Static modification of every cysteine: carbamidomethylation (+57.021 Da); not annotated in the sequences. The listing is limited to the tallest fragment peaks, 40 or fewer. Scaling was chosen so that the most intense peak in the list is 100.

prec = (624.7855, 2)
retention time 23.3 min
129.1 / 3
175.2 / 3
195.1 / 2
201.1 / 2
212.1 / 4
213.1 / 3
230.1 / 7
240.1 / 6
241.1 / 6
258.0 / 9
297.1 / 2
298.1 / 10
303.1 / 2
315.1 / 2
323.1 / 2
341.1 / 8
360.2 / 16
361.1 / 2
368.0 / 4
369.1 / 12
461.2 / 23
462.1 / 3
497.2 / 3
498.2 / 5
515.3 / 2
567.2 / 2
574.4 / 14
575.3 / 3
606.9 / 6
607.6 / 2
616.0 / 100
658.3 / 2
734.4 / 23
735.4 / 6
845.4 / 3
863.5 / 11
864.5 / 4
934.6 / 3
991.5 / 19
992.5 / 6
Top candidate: QEGAECLTGGAR, almost certain
Modifications: only the fixed ones; Theoretical neutral mass: 1247.5564 Da; Explained intensity: 87%; Backbone bonds with an ion: 9 of 11; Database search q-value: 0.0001; Species: Methylorubrum extorquens
What each peak is: 175.2: y1, 303.1: y3, 360.2: y4, 461.2: y5, 574.4: y6, 734.4: y7, 863.5: y8, 934.6: y9, 991.5: y10, 258.0: b2, 315.1: b3, 515.3: b5, 845.4: y8-H2O, 240.1: b2-H2O, 297.1: b3-H2O, 298.1: b3-NH3, 369.1: b4-NH3, 497.2: b5-H2O, 498.2: b5-NH3, 658.3: b6-NH3, 230.1: a2, 616.0: parent-H2O 2+, 361.1: y4 iso1, 462.1: y5 iso1, 575.3: y6 iso1, 735.4: y7 iso1, 864.5: y8 iso1, 992.5: y10 iso1

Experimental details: Biological source: Methylorubrum extorquens PA1. The sample was digested using trypsin. The fragmentation method was HCD, and the measurements were made on Orbitrap Fusion. Fragment m/z values are accurate only to about 0.5.